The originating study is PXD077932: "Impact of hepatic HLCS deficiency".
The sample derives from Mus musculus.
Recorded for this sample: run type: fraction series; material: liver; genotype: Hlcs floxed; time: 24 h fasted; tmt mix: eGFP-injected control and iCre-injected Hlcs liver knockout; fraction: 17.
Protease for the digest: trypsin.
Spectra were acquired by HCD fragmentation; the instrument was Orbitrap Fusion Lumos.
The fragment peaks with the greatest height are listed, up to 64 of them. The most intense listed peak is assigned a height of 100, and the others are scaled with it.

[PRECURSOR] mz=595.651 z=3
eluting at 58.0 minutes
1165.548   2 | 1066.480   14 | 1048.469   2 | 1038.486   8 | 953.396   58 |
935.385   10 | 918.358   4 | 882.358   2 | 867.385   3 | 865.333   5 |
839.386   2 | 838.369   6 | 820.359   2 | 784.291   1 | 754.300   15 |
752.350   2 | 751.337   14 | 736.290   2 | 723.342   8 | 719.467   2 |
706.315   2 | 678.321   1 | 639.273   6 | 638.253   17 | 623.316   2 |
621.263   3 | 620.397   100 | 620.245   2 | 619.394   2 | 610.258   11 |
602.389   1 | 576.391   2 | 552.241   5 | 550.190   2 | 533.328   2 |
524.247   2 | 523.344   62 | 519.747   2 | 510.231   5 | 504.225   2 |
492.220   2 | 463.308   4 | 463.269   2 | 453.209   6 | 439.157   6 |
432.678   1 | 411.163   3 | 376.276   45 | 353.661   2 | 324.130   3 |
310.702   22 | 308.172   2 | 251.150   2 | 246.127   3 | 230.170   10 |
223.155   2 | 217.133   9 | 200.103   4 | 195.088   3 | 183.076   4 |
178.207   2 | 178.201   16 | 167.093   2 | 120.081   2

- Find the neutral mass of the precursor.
  It comes to 1783.931 Da, via (m/z − 1.00728) × 3.

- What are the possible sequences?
  AQDEGHLSDIVPFK(tmt) (prob. 0.99)

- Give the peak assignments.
  120.08 is immonium F, 167.09 is internal-GH-CO, 183.08 is b2-NH3, 195.09 is internal-GH, 200.10 is b2, 223.16 is internal-HL-CO, 230.17 is intact tag, 251.15 is internal-HL, 308.17 is internal-GHL, 310.70 is y3++, 324.13 is internal-EGH, 376.28 is y1, 439.16 is internal-DEGH, 453.21 is internal-HLSD, 523.34 is y2, 602.39 is y3-H2O, 610.26 is a6, 620.25 is b6-H2O, 620.40 is y3, 638.25 is b6, 719.47 is y4, 723.34 is a7, 751.34 is b7, 820.36 is b8-H2O, 838.37 is b8, 935.39 is b9-H2O, 953.40 is b9, 1038.49 is a10, 1048.47 is b10-H2O, 1066.48 is b10, 1165.55 is b11

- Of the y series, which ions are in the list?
  y1, y2, y3 and y4.